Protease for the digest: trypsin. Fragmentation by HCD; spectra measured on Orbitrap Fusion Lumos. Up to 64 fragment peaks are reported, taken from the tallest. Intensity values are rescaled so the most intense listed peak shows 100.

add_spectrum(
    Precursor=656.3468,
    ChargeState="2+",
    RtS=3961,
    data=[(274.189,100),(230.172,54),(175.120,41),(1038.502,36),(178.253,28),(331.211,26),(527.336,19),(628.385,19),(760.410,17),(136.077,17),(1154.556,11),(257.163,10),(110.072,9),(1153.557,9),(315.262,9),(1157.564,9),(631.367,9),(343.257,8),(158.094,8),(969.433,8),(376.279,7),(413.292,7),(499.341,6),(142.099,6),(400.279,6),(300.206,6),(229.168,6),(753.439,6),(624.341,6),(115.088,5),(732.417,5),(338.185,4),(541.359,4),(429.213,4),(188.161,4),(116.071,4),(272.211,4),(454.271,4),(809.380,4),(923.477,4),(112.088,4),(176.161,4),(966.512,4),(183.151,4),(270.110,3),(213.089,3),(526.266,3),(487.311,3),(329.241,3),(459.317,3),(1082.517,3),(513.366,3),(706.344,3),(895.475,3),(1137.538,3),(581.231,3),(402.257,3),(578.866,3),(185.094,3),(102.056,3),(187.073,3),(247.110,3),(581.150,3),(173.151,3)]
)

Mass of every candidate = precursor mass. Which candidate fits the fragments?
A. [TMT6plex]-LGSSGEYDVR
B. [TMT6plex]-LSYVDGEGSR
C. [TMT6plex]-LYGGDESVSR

Answer A: [TMT6plex]-LGSSGEYDVR. Match counts for b and y ions: 10 for A, 3 for B and 3 for C.

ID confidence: firm, 99%
What each peak is:
  102.056 imm(E)
  112.088 imm(R-NH3)
  136.077 imm(Y)
  158.094 y1-NH3
  175.120 y1
  187.073 internal GE
  230.172 cleaved tag
  257.163 y2-NH3
  274.189 y2
  315.262 a1
  343.257 b1
  400.279 b2
  459.317 a3
  487.311 b3
  631.367 b5
  732.417 a6
  760.410 b6
  895.475 a7
  923.477 b7
  969.433 y9
  1038.502 b8